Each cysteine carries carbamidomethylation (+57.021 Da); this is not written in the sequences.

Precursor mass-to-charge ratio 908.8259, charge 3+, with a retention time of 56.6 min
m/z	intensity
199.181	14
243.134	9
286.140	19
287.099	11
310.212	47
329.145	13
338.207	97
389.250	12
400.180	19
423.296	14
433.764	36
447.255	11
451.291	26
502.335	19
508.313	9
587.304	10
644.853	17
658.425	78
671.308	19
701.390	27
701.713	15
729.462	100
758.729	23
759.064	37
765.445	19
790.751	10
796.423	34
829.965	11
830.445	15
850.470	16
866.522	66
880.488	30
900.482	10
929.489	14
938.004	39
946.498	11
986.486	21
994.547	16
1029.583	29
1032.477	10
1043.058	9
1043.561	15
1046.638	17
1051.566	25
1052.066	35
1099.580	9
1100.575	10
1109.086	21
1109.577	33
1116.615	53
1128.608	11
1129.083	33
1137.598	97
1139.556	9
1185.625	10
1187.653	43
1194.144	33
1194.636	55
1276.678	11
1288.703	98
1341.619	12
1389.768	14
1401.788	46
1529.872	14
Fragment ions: {"389.25": "y3", "502.34": "y4", "658.43": "y6", "729.46": "y7", "866.52": "y8", "433.76": "y8(2+)", "1029.58": "y9", "1116.62": "y10", "1187.65": "y11", "1288.70": "y12", "644.85": "y12(2+)", "1401.79": "y13", "701.39": "y13(2+)", "1529.87": "y14", "765.45": "y14(2+)", "829.97": "y15(2+)", "880.49": "y16(2+)", "938.00": "y17(2+)", "994.55": "y18(2+)", "1051.57": "y19(2+)", "1109.09": "y20(2+)", "1137.60": "y21(2+)", "796.42": "y22(3+)", "338.21": "b3", "451.29": "b4", "508.31": "b5", "850.47": "b8", "1099.58": "y10-NH3", "929.49": "y17-NH3(2+)", "1043.06": "y19-NH3(2+)", "1100.58": "y20-NH3(2+)", "1129.08": "y21-NH3(2+)", "1185.63": "y22-NH3(2+)", "310.21": "a3", "423.30": "a4", "286.14": "LGD internal", "287.10": "GDN internal", "400.18": "LGDN internal", "1043.56": "y19-NH3(2+) 13C", "1052.07": "y19(2+) 13C"}
Peptide: [-17.0265]-QLILGDNLDTEKITASYHAGVLTLR
Confidence in the match: secure, 99%
Calculated monoisotopic mass: 2723.4494 Da; Mass error: +2.4 ppm; Bond coverage: 19 of 24; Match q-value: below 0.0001; From protein: Molecular chaperone Hsp18 (Small heat shock protein) (Hsp18, Q0RIJ5); Location: 93-117; Neutral mass: 2723.456 Da
Probably co-isolated: QEAVLDDPYILIVNSK (2+, m/z 908.99): b3 329.15, y4 447.26, y11 1276.68, y12 1389.77

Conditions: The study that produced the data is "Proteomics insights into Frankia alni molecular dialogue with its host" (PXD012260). The biological material was derived from Frankia alni ACN14a. Sample details: strain: ACN14a. Digestion of the proteins employed trypsin. Acquisition was done on Q Exactive.